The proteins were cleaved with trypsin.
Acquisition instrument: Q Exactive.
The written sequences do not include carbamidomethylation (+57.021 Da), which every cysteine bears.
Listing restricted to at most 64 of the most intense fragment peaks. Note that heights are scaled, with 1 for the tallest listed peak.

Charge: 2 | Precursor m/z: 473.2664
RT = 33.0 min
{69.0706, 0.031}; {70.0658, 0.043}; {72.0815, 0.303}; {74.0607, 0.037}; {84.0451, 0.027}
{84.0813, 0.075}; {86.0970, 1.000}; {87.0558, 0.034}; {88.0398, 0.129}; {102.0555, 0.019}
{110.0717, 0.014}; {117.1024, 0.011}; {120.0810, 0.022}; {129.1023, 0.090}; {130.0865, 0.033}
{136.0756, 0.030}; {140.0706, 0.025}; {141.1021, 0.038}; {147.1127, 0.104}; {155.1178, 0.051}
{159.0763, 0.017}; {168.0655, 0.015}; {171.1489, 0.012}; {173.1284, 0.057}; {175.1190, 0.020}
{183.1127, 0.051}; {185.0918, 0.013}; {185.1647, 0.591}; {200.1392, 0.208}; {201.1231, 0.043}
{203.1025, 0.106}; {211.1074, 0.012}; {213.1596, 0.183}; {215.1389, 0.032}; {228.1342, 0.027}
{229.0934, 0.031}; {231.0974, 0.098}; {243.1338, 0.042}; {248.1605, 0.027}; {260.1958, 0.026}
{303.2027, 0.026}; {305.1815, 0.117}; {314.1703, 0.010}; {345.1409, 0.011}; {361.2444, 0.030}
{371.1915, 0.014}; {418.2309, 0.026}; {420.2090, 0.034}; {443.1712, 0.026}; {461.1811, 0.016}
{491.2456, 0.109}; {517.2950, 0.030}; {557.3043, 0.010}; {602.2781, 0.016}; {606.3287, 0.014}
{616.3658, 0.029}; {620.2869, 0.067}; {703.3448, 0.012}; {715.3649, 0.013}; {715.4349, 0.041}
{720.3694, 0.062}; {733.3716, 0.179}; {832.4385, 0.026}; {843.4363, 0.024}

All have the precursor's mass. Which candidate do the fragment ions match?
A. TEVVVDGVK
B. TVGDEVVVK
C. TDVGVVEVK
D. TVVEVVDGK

TEVVVDGVK, labeled A.

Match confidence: 0.99
Ions assigned:
- imm V, 72.0815
- a1, 74.0607
- imm E-H2O, 84.0451
- imm K-NH3, 84.0813
- imm D, 88.0398
- imm E, 102.0555
- y1-H2O, 129.1023
- y1-NH3, 130.0865
- y1, 147.1127
- a2, 203.1025
- b2, 231.0974
- y3, 303.2027
- y4, 418.2309
- y5, 517.2950
- y6, 616.3658
- y7, 715.4349